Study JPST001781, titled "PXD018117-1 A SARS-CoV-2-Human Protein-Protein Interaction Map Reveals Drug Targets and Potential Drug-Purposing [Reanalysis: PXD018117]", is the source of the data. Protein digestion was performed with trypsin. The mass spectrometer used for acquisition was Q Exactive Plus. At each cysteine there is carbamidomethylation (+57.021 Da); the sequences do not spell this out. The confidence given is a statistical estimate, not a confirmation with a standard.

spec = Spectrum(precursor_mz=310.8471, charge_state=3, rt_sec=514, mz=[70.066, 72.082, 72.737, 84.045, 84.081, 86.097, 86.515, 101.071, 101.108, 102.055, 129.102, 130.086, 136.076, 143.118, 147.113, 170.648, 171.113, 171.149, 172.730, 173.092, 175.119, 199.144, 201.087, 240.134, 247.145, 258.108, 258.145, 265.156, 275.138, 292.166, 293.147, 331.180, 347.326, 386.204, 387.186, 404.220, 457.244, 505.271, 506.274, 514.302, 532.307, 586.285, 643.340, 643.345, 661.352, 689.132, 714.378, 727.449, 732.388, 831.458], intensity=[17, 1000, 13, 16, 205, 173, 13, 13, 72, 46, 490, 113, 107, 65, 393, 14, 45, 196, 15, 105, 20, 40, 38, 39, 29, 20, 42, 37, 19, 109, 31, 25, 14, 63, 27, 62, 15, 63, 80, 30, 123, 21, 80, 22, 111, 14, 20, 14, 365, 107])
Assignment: VVAEKQEK
Posterior probability: 0.99
Mods: none | Chemical formula: C40H71N11O14 | Mass error: +1.4 ppm | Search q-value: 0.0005 | Observed mass: 929.519 Da | Residues whose order the peaks leave open: K5-E7
Peak annotations: 72.082: Imm-V, 84.045: Imm-E-H2O, 84.081: Imm-K-NH3, 101.071: Imm-Q, 101.108: Imm-K, 102.055: Imm-E, 129.102: y1-H2O, 130.086: y1-NH3, 143.118: internal-VA-CO, 147.113: y1, 171.113: internal-VA, 171.149: a2, 173.092: internal-AE-CO, 199.144: b2, 201.087: internal-AE, 258.108: internal-QE, 258.145: y2-H2O, 331.180: y5++, 386.204: y3-H2O, 387.186: y3-NH3, 457.244: internal-AEKQ, 514.302: y4-H2O, 532.307: y4, 643.340: y5-H2O, 661.352: y5, 714.378: y6-H2O, 732.388: y6, 831.458: y7